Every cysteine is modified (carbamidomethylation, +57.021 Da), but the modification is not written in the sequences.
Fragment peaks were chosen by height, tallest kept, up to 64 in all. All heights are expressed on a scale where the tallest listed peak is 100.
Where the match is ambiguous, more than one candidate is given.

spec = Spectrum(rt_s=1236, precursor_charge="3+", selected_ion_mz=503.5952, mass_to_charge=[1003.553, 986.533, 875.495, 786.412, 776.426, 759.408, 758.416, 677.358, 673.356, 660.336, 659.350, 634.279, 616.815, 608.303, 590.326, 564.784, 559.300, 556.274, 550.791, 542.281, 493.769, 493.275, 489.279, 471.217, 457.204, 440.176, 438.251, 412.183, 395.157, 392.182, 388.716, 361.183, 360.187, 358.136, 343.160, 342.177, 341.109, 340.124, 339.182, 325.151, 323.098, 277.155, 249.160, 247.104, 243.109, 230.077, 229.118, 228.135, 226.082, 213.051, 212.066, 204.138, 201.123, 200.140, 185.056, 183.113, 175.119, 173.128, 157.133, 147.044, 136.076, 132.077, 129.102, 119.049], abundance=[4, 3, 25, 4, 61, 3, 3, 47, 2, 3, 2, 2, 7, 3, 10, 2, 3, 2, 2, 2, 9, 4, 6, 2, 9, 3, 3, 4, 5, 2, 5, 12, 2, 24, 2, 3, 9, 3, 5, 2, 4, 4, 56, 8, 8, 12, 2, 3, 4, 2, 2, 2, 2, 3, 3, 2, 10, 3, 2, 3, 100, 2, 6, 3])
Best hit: YIDNQVVSTKGER - 99%
PTMs: none; Molecular formula: C64H105N19O23; Precursor mass error: +0.5 ppm; Residues whose order the peaks leave open: G11-E12
Ions assigned: 136.08 = Imm-Y, 776.43 = y7, 249.16 = a2, 677.36 = y6, 875.50 = y8, 358.14 = int. DNQ, 361.18 = y3, 230.08 = int. DN, 590.33 = y5, 175.12 = y1, 457.20 = int. DNQV, 493.77 = y9-NH3²⁺, 243.11 = int. NQ, 616.82 = y11²⁺, 489.28 = y4, 388.72 = y7²⁺, 339.18 = y6²⁺, 277.16 = b2, 493.28 = y9-H2O²⁺, 1003.55 = y9, 342.18 = int. NQV, 200.14 = int. QV-CO, 608.30 = y11-NH3²⁺, 986.53 = y9-NH3, 438.25 = y8²⁺, 559.30 = y10²⁺, 660.34 = y6-NH3, 228.14 = int. QV, 758.42 = y7-H2O, 471.22 = int. IDNQ, 343.16 = int. IDN, 229.12 = int. ID, 659.35 = y6-H2O, 634.28 = b5, 550.79 = y10-NH3²⁺, 392.18 = b3, 673.36 = y12²⁺, 201.12 = int. ID-CO

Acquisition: Recorded for this sample: run type: standard. Fragmentation used: HCD. No biological sample was used; the peptides were synthesised.